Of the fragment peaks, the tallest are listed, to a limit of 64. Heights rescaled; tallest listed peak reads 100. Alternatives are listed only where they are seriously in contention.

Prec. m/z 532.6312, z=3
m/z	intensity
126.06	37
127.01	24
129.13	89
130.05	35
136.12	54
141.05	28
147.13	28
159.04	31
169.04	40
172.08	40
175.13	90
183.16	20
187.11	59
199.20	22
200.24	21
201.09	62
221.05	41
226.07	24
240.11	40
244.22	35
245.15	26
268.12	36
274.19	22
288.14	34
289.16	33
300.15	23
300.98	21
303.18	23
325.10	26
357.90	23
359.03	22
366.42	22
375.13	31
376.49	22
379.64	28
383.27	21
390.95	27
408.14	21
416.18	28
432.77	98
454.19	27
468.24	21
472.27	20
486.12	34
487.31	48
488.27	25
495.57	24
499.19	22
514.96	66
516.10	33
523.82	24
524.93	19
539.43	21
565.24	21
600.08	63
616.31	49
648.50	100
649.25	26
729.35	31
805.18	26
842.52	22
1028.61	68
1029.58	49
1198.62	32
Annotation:
  175.13 y1 +R
  303.18 y2 +K
  416.18 y3 +I
  487.31 y4 +A
  244.22 y4²⁺
  616.31 y5 +E
  729.35 y6 +L
  842.52 y7 +L
  486.12 y8²⁺ +E
  1028.61 y9 +G
  514.96 y9²⁺
  1198.62 y10 +K(+42.01)
  600.08 y10²⁺
  648.50 y11²⁺ +P
  432.77 y11³⁺
  172.08 b3 +GGG
  1029.58 y9 iso1
Leading candidate: GGGEPK(+42.01)GELLEAIKR, firm
Modified residues: acetylation on K6 | Chemical formula: C69H118N20O23 | Theoretical neutral mass: 1594.8679 Da | Bonds covered: 12 of 14 | Source protein: Superoxide dismutase [Mn], mitochondrial (Sod2, P09671) | Location: 109-123 | Taxon: Mus musculus | Precursor neutral mass: 1594.872 Da | Stretches of unproven order: none

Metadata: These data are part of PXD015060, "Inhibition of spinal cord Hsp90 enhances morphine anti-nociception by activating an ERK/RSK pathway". This sample is of Mus musculus origin. Sample details: material: spinal cord lysate; extract: SDS-PAGE gel slice, in-gel trypsin digest. Instrument used: Orbitrap Fusion Lumos. Fragment tolerance: 0.5 m/z.